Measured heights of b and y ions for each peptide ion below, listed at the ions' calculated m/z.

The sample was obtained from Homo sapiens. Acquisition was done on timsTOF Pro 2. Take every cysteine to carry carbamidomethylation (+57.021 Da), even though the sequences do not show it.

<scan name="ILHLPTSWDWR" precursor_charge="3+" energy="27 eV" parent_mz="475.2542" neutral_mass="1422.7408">
<data>
  <p m_z="361.20" int="0.97" assignment="y_2"/>
  <p m_z="364.23" int="1.00" assignment="b_3"/>
  <p m_z="476.23" int="0.50" assignment="y_3"/>
  <p m_z="477.32" int="0.40" assignment="b_4"/>
  <p m_z="662.30" int="0.19" assignment="y_4"/>
  <p m_z="749.34" int="0.29" assignment="y_5"/>
  <p m_z="947.44" int="0.45" assignment="y_7"/>
</data>
</scan>

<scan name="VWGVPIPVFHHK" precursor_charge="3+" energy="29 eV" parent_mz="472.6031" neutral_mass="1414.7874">
<data>
  <p m_z="284.17" int="0.66" assignment="y_2"/>
  <p m_z="286.15" int="0.68" assignment="b_2"/>
  <p m_z="334.19" int="0.10" assignment="y_5^2"/>
  <p m_z="343.18" int="0.81" assignment="b_3"/>
  <p m_z="382.71" int="0.11" assignment="y_6^2"/>
  <p m_z="421.23" int="0.71" assignment="y_3"/>
  <p m_z="442.24" int="0.49" assignment="b_4"/>
  <p m_z="539.30" int="0.23" assignment="b_5"/>
  <p m_z="568.30" int="0.53" assignment="y_4"/>
  <p m_z="652.38" int="0.10" assignment="b_6"/>
  <p m_z="667.37" int="0.64" assignment="y_5"/>
  <p m_z="764.42" int="1.00" assignment="y_6"/>
  <p m_z="877.50" int="0.20" assignment="y_7"/>
  <p m_z="974.56" int="0.36" assignment="y_8"/>
</data>
</scan>

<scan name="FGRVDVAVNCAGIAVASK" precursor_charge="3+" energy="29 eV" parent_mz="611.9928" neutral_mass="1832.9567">
<data>
  <p m_z="305.18" int="0.43" assignment="y_3"/>
  <p m_z="422.74" int="0.62" assignment="b_8^2"/>
  <p m_z="475.29" int="0.97" assignment="y_5"/>
  <p m_z="559.77" int="0.45" assignment="b_10^2"/>
  <p m_z="575.29" int="0.33" assignment="b_5"/>
  <p m_z="588.37" int="0.42" assignment="y_6"/>
  <p m_z="645.39" int="1.00" assignment="y_7"/>
  <p m_z="674.36" int="0.75" assignment="b_6"/>
  <p m_z="716.43" int="0.42" assignment="y_8"/>
  <p m_z="745.40" int="0.63" assignment="b_7"/>
  <p m_z="844.47" int="0.72" assignment="b_8"/>
  <p m_z="876.46" int="0.18" assignment="y_9"/>
  <p m_z="958.51" int="0.47" assignment="b_9"/>
  <p m_z="990.50" int="0.43" assignment="y_10"/>
</data>
</scan>

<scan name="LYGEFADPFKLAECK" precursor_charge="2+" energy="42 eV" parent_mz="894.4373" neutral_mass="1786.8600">
<data>
  <p m_z="277.15" int="1.00" assignment="b_2"/>
  <p m_z="307.14" int="0.58" assignment="y_2"/>
  <p m_z="334.18" int="0.35" assignment="b_3"/>
  <p m_z="436.19" int="1.00" assignment="y_3"/>
  <p m_z="463.22" int="0.90" assignment="b_4"/>
  <p m_z="507.22" int="0.77" assignment="y_4"/>
  <p m_z="610.29" int="0.81" assignment="b_5"/>
  <p m_z="620.31" int="0.81" assignment="y_5"/>
  <p m_z="796.35" int="0.40" assignment="b_7"/>
  <p m_z="895.47" int="0.66" assignment="y_7"/>
  <p m_z="992.52" int="0.18" assignment="y_8"/>
  <p m_z="1107.55" int="0.79" assignment="y_9"/>
  <p m_z="1168.57" int="0.18" assignment="b_10"/>
  <p m_z="1178.59" int="0.34" assignment="y_10"/>
  <p m_z="1281.65" int="0.21" assignment="b_11"/>
  <p m_z="1325.66" int="0.35" assignment="y_11"/>
  <p m_z="1454.70" int="0.16" assignment="y_12"/>
  <p m_z="1481.73" int="0.92" assignment="b_13"/>
  <p m_z="1511.72" int="0.79" assignment="y_13"/>
  <p m_z="1641.76" int="0.35" assignment="b_14"/>
</data>
</scan>